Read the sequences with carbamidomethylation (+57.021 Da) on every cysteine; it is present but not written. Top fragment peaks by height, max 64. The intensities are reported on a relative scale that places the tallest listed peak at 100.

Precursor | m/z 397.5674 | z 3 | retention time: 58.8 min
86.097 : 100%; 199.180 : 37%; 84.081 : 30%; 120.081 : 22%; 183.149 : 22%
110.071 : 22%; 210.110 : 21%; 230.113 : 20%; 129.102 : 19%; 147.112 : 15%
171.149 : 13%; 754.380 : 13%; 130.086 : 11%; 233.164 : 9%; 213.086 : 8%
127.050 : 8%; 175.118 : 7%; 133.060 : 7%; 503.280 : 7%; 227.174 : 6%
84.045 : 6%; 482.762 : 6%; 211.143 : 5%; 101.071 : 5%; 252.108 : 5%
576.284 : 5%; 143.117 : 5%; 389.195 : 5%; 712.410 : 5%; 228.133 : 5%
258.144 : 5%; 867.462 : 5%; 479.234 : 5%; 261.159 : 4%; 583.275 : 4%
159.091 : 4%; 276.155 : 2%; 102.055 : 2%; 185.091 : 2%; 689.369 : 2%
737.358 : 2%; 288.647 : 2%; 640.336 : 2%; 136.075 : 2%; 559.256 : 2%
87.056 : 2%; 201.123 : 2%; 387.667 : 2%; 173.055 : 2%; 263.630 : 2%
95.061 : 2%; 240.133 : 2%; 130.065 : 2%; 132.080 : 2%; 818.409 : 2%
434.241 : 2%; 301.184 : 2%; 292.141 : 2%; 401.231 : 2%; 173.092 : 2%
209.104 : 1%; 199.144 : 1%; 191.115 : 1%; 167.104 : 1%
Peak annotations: 147.112: y1; 276.155: y2; 503.280: y4; 640.336: y5; 754.380: y6; 867.462: y7; 482.762: y8++; 227.174: b2; 129.102: y1-H2O; 130.086: y1-NH3; 258.144: y2-H2O; 130.065: y2-NH3++; 737.358: y6-NH3; 199.180: a2; 183.149: int LP-CO; 211.143: int LP; 228.133: int IN; 252.108: int NH; 479.234: int INHN; 576.284: int PINHN; 689.369: int PINHNI; 84.045: imm. E-H2O; 84.081: imm. K-NH3; 86.097: imm. L/I; 87.056: imm. N; 102.055: imm. E; 110.071: imm. H
Leading candidate: LLPINHNIEK - 99%
Theoretical neutral mass: 1189.6819 Da | Intensity explained: 65% | Bond coverage: 7 of 9 | Protein's organism: Plasmodium berghei | Order not fixed by the main ion series: N7-I8

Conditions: Enzyme used for proteolysis: trypsin. Spectrometer: Q Exactive Plus.